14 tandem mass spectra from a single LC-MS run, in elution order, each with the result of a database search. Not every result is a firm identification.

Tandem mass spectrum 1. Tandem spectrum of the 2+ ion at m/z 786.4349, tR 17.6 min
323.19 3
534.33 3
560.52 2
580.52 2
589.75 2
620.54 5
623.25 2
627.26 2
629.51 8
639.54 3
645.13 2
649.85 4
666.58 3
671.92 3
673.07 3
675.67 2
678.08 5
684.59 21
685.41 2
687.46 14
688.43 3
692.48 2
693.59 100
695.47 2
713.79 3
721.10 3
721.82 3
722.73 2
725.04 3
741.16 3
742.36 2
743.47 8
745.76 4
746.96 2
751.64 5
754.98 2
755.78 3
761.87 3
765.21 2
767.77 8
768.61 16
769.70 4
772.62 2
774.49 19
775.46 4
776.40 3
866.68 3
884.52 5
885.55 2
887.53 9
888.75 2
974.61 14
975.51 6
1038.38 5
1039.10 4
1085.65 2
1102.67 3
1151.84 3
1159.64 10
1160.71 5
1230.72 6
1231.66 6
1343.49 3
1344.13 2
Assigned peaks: 666.58 -> b_7-H2O | 684.59 -> b_7 | 685.41 -> b_7 isotope | 687.46 -> y_6 | 688.43 -> y_6 isotope | 774.49 -> y_7 | 775.46 -> y_7 isotope | 866.68 -> b_9-H2O | 887.53 -> y_8 | 974.61 -> y_9 | 975.51 -> y_9 isotope | 1085.65 -> y_10-NH3 | 1102.67 -> y_10 | 1159.64 -> y_11 | 1160.71 -> y_11 isotope | 1230.72 -> y_12
First choice: KVIAGQSLSPSEQAR as its M+1 isotope (confidence 99%)
Elemental formula: C66H115N21O23 | Order taken from the database: K1-I3, P10-R15

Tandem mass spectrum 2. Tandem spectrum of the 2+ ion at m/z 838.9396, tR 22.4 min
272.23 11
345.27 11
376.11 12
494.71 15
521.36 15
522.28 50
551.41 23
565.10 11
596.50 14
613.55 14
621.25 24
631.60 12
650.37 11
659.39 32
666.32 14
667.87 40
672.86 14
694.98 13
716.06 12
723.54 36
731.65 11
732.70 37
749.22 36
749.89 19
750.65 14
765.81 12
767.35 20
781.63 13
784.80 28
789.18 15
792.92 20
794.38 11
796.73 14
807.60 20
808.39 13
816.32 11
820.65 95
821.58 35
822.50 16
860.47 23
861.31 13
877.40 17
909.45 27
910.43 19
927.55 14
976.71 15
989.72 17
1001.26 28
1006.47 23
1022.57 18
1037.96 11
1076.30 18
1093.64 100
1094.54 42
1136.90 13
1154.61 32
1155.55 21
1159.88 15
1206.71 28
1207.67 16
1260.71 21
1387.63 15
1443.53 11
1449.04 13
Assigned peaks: 522.28 -> y_4 | 621.25 -> y_5 | 667.87 -> y_11++ | 723.54 -> y_12-H2O++ | 732.70 -> y_12++ | 749.22 -> y_6 | 789.18 -> y_13++ | 860.47 -> y_7-NH3 | 861.31 -> y_7-NH3 isotope | 877.40 -> y_7 | 909.45 -> b_8-H2O | 927.55 -> b_8 | 1006.47 -> y_8 | 1093.64 -> y_9 | 1094.54 -> y_9 isotope | 1154.61 -> b_10 | 1155.55 -> b_10 isotope | 1206.71 -> y_10 | 1207.67 -> y_10 isotope
First choice: VLEQLSEQKVC(cam)QSK as its M+1 isotope (confidence 99%)
Elemental formula: C70H122N20O25S | Order taken from the database: C11-K14

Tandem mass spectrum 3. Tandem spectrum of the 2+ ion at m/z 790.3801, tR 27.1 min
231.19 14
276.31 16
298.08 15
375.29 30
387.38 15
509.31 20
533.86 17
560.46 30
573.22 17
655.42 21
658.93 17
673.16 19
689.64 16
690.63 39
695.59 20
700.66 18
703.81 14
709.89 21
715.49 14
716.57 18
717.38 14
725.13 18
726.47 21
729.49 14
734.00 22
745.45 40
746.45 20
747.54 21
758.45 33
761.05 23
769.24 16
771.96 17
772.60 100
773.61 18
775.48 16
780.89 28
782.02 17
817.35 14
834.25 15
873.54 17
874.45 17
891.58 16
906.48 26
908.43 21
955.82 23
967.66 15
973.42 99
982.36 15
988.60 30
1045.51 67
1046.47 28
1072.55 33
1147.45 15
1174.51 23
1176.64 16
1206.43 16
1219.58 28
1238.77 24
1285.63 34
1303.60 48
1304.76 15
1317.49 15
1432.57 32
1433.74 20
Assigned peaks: 276.31 -> b_2 | 375.29 -> y_3 | 387.38 -> b_3-H2O | 573.22 -> b_5-H2O | 716.57 -> y_14++ | 745.45 -> y_8 | 746.45 -> y_8 isotope | 780.89 -> prec-H2O++ | 817.35 -> b_7-NH3 | 834.25 -> b_7 | 873.54 -> b_8-H2O | 891.58 -> b_8 | 988.60 -> y_10 | 1045.51 -> y_11 | 1046.47 -> y_11 isotope | 1147.45 -> b_11 | 1174.51 -> y_12 | 1303.60 -> y_13 | 1304.76 -> y_13 isotope | 1317.49 -> b_13 | 1432.57 -> b_14 | 1433.74 -> b_14 isotope
First choice: FKEEGGWGANAGLDK as its M+1 isotope (confidence 99%)
Elemental formula: C70H103N19O23 | Order taken from the database: G6-W7, A9-A11

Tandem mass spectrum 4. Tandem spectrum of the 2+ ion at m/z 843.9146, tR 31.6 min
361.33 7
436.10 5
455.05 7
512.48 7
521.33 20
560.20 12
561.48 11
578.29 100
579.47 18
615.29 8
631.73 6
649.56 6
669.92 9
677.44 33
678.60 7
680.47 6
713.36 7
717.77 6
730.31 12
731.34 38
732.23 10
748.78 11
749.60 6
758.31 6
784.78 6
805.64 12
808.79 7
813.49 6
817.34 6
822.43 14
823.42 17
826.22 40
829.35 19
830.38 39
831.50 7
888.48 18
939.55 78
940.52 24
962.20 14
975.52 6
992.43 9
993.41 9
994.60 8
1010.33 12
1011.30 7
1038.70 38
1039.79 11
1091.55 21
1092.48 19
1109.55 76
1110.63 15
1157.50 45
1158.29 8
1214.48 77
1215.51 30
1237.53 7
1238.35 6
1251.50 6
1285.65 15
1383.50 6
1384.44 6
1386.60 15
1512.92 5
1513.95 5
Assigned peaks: 436.10 -> y_4 | 455.05 -> b_5-H2O | 748.78 -> y_15-H2O++ | 817.34 -> y_7 | 888.48 -> y_8 | 1157.50 -> y_11 | 1214.48 -> y_12 | 1215.51 -> y_12 isotope | 1251.50 -> b_13 | 1285.65 -> y_13 | 1386.60 -> y_14
First choice: ATQTAGPTAAFAYTTSK (confidence 99%)
Elemental formula: C74H115N19O26 | Order taken from the database: A1-Q3, P7-A9, F11-Y13, T14-K17

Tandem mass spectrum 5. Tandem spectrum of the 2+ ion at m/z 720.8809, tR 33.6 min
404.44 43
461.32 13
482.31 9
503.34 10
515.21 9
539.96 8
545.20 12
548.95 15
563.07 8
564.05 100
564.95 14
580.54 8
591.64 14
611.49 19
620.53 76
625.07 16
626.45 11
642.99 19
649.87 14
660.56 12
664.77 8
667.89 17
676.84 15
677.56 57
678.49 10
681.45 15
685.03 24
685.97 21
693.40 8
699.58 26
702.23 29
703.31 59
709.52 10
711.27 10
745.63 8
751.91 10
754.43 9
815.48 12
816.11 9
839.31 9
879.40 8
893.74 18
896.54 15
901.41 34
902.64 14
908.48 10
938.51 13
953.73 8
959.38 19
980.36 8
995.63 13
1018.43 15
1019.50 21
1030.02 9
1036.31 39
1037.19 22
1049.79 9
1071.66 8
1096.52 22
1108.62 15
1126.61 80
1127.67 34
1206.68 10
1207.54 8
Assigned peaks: 515.21 -> y_8++ | 564.05 -> y_9++ | 620.53 -> y_10++ | 625.07 -> y_5 | 685.03 -> y_11++ | 711.27 -> prec-H2O++ | 754.43 -> y_6 | 815.48 -> b_7 | 901.41 -> y_7 | 1126.61 -> y_9 | 1127.67 -> y_9 isotope | 1206.68 -> b_10 | 1207.54 -> b_10 isotope
First choice: AELPKFEYEVSK as its M+1 isotope (confidence 99%)
Elemental formula: C67H102N14O21 | Order taken from the database: Y8-V10, S11-K12

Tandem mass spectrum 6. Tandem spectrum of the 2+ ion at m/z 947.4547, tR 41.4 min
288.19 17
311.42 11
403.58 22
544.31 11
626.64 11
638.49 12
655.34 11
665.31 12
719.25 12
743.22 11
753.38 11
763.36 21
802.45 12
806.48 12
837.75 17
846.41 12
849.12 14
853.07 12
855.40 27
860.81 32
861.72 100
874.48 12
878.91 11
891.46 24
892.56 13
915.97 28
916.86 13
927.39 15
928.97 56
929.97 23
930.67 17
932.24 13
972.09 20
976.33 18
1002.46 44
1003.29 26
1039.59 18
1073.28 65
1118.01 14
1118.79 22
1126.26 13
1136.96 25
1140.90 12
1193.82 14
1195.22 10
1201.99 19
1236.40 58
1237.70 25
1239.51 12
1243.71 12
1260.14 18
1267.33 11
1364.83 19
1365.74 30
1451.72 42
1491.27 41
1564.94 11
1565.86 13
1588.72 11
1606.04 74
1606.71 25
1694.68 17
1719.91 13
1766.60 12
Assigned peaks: 288.19 -> y_2 | 311.42 -> b_3-H2O | 802.45 -> b_8-H2O | 855.40 -> y_6 | 874.48 -> b_9-NH3 | 891.46 -> b_9 | 892.56 -> b_9 isotope | 1002.46 -> y_7 | 1003.29 -> y_7 isotope | 1073.28 -> y_8 | 1236.40 -> y_9 | 1364.83 -> y_11 | 1451.72 -> y_12 | 1564.94 -> y_13 | 1565.86 -> y_13 isotope | 1588.72 -> b_14-NH3 | 1606.04 -> b_14
First choice: KAELSGAYAFYC(cam)EDLR as its M+1 isotope (confidence 99%)
Elemental formula: C84H125N21O27S | Order taken from the database: K1-E3, G6-A7, Y11-D14, L15-R16

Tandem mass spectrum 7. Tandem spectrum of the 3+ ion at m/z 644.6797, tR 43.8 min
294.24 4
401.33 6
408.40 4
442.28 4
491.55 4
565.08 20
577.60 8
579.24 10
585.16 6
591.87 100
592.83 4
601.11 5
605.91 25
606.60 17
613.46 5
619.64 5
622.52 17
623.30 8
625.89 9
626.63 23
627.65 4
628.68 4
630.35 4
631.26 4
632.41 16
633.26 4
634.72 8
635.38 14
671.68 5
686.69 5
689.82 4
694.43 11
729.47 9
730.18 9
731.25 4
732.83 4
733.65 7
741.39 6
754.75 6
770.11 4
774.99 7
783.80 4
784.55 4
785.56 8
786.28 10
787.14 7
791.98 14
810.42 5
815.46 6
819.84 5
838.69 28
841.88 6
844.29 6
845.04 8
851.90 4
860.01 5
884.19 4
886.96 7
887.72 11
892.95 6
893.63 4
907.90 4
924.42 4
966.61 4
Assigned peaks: 294.24 -> y_2 | 579.24 -> y_5 | 605.91 -> b_12++ | 625.89 -> y_12++ | 632.41 -> y_6-H2O or b_13-H2O++ | 966.61 -> b_10
First choice: KTGPPAETIADEAALTAFK as its M+1 isotope (confidence 98%)
Elemental formula: C86H139N21O29 | Order taken from the database: K1-E7, T8-A10, D11-E12, L15-A17, F18-K19

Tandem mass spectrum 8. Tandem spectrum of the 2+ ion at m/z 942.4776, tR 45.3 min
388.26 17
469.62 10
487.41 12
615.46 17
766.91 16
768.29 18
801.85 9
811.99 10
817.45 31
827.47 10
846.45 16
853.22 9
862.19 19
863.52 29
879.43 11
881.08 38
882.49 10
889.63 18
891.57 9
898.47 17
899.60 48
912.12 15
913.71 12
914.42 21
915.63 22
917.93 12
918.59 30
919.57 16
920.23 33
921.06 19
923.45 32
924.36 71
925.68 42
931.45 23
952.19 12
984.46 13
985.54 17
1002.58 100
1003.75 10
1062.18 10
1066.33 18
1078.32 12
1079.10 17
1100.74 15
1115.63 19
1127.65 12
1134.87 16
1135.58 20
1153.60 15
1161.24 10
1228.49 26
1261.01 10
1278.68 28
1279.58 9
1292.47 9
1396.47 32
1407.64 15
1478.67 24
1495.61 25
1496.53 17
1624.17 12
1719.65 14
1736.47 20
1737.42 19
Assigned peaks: 388.26 -> y_3 | 487.41 -> y_4 | 615.46 -> y_5 | 768.29 -> b_7 | 817.45 -> y_7 | 881.08 -> b_8 | 914.42 -> y_8-NH3 | 931.45 -> y_8 | 984.46 -> y_9-H2O | 1002.58 -> y_9 | 1003.75 -> y_9 isotope | 1066.33 -> b_10 | 1115.63 -> y_10 | 1135.58 -> b_11-H2O | 1153.60 -> b_11 | 1278.68 -> y_11 | 1279.58 -> y_11 isotope | 1396.47 -> b_13 | 1407.64 -> y_12 | 1478.67 -> y_13 | 1495.61 -> b_14 | 1496.53 -> b_14 isotope | 1719.65 -> b_16-NH3
First choice: FGVTAEYIANSDQVQIK as its M+1 isotope (confidence 99%)
Elemental formula: C84H131N21O28 | Order taken from the database: F1-T4, Q15-K17

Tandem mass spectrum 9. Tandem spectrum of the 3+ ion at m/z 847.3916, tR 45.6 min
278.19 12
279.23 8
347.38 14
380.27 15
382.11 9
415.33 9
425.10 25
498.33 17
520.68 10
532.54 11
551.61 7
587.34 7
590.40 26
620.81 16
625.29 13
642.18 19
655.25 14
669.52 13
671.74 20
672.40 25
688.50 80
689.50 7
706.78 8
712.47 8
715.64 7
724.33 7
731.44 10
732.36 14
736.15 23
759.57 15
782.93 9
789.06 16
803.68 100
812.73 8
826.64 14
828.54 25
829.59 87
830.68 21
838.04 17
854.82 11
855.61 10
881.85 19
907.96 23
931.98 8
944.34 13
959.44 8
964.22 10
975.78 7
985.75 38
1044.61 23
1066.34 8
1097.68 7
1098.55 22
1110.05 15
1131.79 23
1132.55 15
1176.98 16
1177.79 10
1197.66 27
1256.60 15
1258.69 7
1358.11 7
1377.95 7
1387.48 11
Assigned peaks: none made
First choice: unassigned

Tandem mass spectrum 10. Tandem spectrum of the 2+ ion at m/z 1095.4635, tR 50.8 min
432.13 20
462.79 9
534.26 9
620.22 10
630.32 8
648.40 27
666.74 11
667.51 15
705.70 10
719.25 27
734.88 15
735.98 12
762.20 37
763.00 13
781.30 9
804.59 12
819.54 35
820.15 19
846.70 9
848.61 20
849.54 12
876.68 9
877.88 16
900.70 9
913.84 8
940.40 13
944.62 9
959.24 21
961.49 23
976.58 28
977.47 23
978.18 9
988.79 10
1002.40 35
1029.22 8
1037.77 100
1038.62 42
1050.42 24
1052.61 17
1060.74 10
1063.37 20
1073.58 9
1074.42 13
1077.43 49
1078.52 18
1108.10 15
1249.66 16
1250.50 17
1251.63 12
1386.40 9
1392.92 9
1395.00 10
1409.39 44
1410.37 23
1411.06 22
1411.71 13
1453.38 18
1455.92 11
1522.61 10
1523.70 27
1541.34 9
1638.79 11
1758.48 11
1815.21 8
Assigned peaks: 432.13 -> y_4 | 534.26 -> b_5-H2O | 630.32 -> y_6-H2O | 648.40 -> y_6 | 719.25 -> y_7 | 762.20 -> b_7-H2O or y_14++ | 819.54 -> y_15++ | 848.61 -> y_8 | 849.54 -> y_8 isotope | 940.40 -> b_8 | 976.58 -> y_9 | 1002.40 -> y_18++ | 1037.77 -> y_19++ | 1249.66 -> y_12 | 1409.39 -> y_13 | 1410.37 -> y_13 isotope | 1522.61 -> y_14 | 1523.70 -> b_14-H2O
First choice: DASYDDIC(cam)AAMKEASEGPMK as its M+1 isotope (confidence 99%)
Elemental formula: C89H141N23O35S3 | Order taken from the database: S3-D5, A9-M11, S15-E16, G17-K20

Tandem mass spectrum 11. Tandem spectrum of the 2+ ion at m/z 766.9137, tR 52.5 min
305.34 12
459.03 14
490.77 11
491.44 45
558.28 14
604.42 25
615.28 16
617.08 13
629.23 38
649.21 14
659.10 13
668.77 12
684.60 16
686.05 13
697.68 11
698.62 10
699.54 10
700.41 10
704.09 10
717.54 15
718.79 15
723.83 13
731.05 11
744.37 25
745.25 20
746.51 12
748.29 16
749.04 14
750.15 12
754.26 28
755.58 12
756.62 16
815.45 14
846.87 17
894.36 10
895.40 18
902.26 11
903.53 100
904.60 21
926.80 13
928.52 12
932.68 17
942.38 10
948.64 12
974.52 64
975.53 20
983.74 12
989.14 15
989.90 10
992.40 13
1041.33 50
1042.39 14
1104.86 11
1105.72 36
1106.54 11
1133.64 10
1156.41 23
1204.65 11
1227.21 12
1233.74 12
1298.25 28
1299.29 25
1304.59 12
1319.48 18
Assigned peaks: 305.34 -> y_3 | 491.44 -> y_5 | 558.28 -> b_5 | 604.42 -> y_6 | 629.23 -> b_6 | 717.54 -> y_7 | 815.45 -> b_8 | 903.53 -> y_9 | 904.60 -> y_9 isotope | 928.52 -> b_9 | 974.52 -> y_10 | 975.53 -> y_10 isotope | 1041.33 -> b_10 | 1042.39 -> b_10 isotope | 1105.72 -> y_11 | 1106.54 -> y_11 isotope | 1156.41 -> b_11 | 1204.65 -> y_12 | 1319.48 -> y_13
First choice: LVDVMAGELLDAASK as its M+1 isotope (confidence 99%)
Elemental formula: C66H114N16O23S | Order taken from the database: L1-V2, G7-E8, A13-K15

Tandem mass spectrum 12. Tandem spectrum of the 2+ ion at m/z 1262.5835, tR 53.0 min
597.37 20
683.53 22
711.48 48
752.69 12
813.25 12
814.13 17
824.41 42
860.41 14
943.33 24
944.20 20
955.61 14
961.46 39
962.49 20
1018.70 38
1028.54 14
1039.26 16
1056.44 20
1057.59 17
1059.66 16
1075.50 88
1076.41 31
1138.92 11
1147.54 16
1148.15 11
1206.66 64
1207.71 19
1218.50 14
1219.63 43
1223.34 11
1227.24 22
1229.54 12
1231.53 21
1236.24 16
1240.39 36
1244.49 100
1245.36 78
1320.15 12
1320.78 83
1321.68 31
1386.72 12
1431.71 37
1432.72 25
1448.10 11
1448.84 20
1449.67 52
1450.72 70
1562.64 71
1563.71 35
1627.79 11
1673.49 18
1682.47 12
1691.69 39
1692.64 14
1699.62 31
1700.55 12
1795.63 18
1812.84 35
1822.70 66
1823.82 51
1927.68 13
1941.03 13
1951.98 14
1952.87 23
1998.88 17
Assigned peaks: 597.37 -> y_5 | 711.48 -> y_6 | 824.41 -> y_7 | 943.33 -> b_8-H2O | 961.46 -> y_8 or b_8 | 1018.70 -> y_9 | 1056.44 -> b_9-H2O | 1075.50 -> y_10 | 1076.41 -> y_10 isotope | 1147.54 -> y_20++ | 1206.66 -> y_11 | 1207.71 -> y_11 isotope | 1320.78 -> y_12 | 1321.68 -> y_12 isotope | 1448.84 -> b_12 | 1449.67 -> y_13 | 1562.64 -> y_14 or b_14 | 1691.69 -> y_15 | 1692.64 -> y_15 isotope | 1699.62 -> b_15 | 1700.55 -> b_15 isotope | 1812.84 -> b_16 | 1822.70 -> y_16 | 1823.82 -> y_16 isotope | 1951.98 -> y_17
First choice: TQTQLEMEIENMGGHLNAYTSR as its M+1 isotope (confidence 75%) / TQ(deam)TQLEMEIENMGGHLNAYTSR (confidence 5%)
The 1 Da shift has two readings: isotope or deamidation.

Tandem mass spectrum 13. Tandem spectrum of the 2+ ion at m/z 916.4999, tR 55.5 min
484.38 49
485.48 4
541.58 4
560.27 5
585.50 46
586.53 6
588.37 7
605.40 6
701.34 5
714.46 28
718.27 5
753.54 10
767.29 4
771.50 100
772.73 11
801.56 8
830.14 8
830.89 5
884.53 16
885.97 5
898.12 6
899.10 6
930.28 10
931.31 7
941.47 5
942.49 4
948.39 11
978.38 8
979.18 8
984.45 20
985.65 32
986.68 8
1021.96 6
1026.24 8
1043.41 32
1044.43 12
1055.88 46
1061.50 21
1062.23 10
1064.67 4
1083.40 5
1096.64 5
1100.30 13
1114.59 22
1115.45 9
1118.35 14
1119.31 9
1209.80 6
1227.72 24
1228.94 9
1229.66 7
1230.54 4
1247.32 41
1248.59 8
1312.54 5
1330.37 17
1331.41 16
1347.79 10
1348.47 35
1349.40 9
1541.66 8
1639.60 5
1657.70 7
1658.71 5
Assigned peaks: 484.38 -> y_4 | 485.48 -> y_4 isotope | 585.50 -> y_5 | 586.53 -> y_5 isotope | 588.37 -> b_5-NH3 | 605.40 -> b_5 | 701.34 -> b_6-NH3 | 714.46 -> y_6 | 718.27 -> b_6 | 753.54 -> y_7-H2O | 771.50 -> y_7 | 884.53 -> y_8 | 930.28 -> b_8-H2O | 948.39 -> b_8 | 985.65 -> y_9 | 986.68 -> y_9 isotope | 1043.41 -> b_9-H2O | 1044.43 -> b_9-H2O isotope | 1061.50 -> b_9 | 1096.64 -> y_10-H2O | 1114.59 -> y_10 | 1115.45 -> y_10 isotope | 1118.35 -> b_10 | 1119.31 -> b_10 isotope | 1209.80 -> y_11-H2O | 1227.72 -> y_11 | 1229.66 -> b_11-H2O | 1348.47 -> b_12 | 1349.40 -> b_12 isotope | 1541.66 -> b_14-NH3 | 1657.70 -> b_15 | 1658.71 -> b_15 isotope
First choice: LYDNVLQ(deam)TIGETPIVR (confidence 99%)
Elemental formula: C82H134N20O27 | Order taken from the database: L1-V5, P13-V15

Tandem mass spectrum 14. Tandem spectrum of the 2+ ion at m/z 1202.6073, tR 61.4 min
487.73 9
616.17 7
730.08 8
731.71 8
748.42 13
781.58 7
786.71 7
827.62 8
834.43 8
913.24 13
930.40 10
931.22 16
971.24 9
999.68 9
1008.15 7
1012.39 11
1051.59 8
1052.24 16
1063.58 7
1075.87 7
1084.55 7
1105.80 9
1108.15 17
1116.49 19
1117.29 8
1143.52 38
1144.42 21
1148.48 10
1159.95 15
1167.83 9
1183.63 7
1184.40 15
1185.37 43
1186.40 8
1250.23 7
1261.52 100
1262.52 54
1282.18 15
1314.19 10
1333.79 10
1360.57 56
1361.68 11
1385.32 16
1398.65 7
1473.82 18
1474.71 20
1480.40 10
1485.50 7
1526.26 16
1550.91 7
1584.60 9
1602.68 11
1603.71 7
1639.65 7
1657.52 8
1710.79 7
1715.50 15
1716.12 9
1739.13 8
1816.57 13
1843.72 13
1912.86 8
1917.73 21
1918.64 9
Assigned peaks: 730.08 -> y_6-H2O | 748.42 -> y_6 | 913.24 -> b_9-H2O | 931.22 -> b_9 | 1143.52 -> b_11 | 1144.42 -> b_11 isotope | 1183.63 -> b_12-NH3 | 1261.52 -> y_11 | 1262.52 -> y_11 isotope | 1360.57 -> y_12 | 1361.68 -> y_12 isotope | 1473.82 -> y_13 | 1474.71 -> y_13 isotope | 1584.60 -> y_14-NH3 | 1639.65 -> b_16-NH3 | 1816.57 -> b_17 | 1843.72 -> y_16 | 1912.86 -> y_17-H2O | 1917.73 -> b_18 | 1918.64 -> b_18 isotope
First choice: TTASLSELQIVGDDLLC(cam)TNPEK (confidence 90%)
Elemental formula: C101H170N26O39S | Peptide ends: one end was not made by the enzyme | Order taken from the database: T1-S6, E7-Q9, G12-L16, N19-K22

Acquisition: Recorded for this sample: organism: Thraustochytrium sp; strain: ATCC 26185; material: cells; treatment: NaCl 0 g/L. Digestion protease: trypsin. Fragmentation technique: CID. The fragment scans are low resolution (about ±0.5 m/z).